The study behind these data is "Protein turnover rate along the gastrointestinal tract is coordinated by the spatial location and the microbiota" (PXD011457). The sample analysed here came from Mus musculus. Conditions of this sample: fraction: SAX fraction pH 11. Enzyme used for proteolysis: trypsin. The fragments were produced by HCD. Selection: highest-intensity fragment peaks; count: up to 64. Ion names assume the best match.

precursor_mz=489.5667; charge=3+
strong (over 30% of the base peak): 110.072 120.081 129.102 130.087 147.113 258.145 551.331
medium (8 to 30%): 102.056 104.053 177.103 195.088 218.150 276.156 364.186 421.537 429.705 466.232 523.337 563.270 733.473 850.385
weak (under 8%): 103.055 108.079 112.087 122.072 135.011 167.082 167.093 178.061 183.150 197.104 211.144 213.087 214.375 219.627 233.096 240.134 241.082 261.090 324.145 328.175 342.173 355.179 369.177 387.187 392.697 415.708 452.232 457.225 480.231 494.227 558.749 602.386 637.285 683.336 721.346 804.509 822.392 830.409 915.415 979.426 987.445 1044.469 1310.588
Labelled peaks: 147.113 = y_1+ +K; 276.156 = y_2+ +E; 637.285 = y_5+ +TME; 563.270 = y_9++; 421.537 = y_10+++ +H; 830.409 = b_7+; 415.708 = b_7++; 466.232 = b_8++ +T; 129.102 = y_1-H2O+; 130.087 = y_1-NH3+; 258.145 = y_2-H2O+; 387.187 = y_3-H2O+; 324.145 = b_3-H2O+; 457.225 = b_8-H2O++; 177.103 = a_2+; 167.093 = GH-CO internal; 195.088 = GH internal; 233.096 = TM internal; 261.090 = ME internal; 102.056 = immonium E; 104.053 = immonium M; 110.072 = immonium H; 112.087 = immonium R-NH3; 120.081 = immonium F
Proposed sequence: FGHGRFQTMEEK (90%)
PTMs: none | Elemental formula: C64H95N19O19S | Mass error: +0.7 ppm | Intensity explained: 69% | Bond coverage: 6 of 11 | Protein match: Large ribosomal subunit protein uL3 (Rpl3, P27659) | Species: Mus musculus | Neutral mass: 1465.678 Da